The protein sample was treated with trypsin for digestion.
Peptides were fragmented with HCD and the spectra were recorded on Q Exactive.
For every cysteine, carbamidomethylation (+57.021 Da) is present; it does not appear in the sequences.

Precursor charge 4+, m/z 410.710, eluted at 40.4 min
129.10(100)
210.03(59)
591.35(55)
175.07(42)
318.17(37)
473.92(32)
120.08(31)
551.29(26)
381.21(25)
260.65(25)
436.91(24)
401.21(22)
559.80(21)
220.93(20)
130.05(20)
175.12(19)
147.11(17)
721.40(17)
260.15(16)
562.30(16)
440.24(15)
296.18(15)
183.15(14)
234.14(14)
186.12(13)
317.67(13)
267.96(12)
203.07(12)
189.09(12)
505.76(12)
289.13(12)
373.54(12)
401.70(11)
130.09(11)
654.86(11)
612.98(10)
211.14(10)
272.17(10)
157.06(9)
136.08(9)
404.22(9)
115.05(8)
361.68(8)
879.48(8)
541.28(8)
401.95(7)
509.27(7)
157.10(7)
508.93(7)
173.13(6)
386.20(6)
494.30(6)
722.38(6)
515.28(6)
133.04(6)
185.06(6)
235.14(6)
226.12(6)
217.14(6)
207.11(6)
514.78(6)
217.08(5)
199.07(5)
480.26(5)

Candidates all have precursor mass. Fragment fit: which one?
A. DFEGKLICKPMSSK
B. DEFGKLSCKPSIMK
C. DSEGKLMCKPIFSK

C.

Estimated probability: 0.99
Peaks accounted for: 129.10 y1-18, 591.35 y5, 175.07 a2, 120.08 F immonium, 381.21 y3, 436.91 y11^3, 147.11 y1, 562.30 y9^2, 440.24 y7^2, 296.18 y5^2, 234.14 y2, 203.07 b2, 505.76 y8^2, 130.09 y1-17, 654.86 y11^2, 879.48 y7, 508.93 y13^3, 494.30 y4, 133.04 C(cam) immonium, 185.06 b2-18